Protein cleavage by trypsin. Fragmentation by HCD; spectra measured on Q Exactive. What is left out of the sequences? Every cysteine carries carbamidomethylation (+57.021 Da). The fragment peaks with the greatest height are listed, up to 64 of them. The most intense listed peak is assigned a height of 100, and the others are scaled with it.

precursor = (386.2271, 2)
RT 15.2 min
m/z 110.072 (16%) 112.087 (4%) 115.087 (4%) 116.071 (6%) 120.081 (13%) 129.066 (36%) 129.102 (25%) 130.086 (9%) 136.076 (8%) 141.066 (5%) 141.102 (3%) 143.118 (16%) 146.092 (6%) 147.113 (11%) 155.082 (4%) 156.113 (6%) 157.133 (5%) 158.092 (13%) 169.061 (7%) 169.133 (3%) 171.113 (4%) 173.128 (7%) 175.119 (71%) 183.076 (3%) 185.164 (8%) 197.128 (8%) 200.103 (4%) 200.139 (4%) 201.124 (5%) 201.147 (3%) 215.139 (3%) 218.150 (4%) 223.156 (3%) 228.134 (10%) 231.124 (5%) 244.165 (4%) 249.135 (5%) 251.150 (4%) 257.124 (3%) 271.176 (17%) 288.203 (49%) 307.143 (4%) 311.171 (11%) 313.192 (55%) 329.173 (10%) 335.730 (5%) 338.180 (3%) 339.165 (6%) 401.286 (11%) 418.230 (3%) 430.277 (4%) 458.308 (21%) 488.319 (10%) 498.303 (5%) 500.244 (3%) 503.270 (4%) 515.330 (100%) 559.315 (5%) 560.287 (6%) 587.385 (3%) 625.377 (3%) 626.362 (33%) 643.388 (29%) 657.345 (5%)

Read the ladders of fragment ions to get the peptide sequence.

The neutral mass calculated from the precursor m/z 386.2271 and charge 2+ is 770.440 Da.

We read the y series from the C-terminus, starting from water plus a proton (19.018):
y1 175.119: +156.101 = R
y2 288.203: +113.084 = L/I
y3 401.286: +113.083 = L/I
y4 458.308: +57.022 = G
y5 515.330: +57.022 = G
y6 643.388: +128.058 = Q
From the last y ion up to MH+: 128.06 = a gap consistent with Q, or A + G

b series, read from the N-terminus, starting from a proton (1.007):
b(n) 129.066: +128.059 = a gap consistent with Q, or A + G
b(n) 257.124: +128.058 = Q

Together the steps give [128.059 Da]QGGLLR, with each open stretch written as its mass. Read L as L or I.

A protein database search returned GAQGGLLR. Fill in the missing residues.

The gap of 128.059 is GA, calculated 128.059.
The peptide's calculated mass is 770.440 Da.

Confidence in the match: near certain, 99%
Peak annotations: 515.33 is y(5), 175.12 is y(1), 288.20 is y(2), 129.07 is b(2), 626.36 is y(6)-NH3, 643.39 is y(6), 458.31 is y(4), 271.18 is y(2)-NH3, 143.12 is internal-GL-CO, 158.09 is y(1)-NH3, 401.29 is y(3), 228.13 is internal-GGL, 498.30 is y(5)-NH3, 112.09 is Imm-R-NH3, 200.10 is internal-AQ, 171.11 is internal-GL, 257.12 is b(3)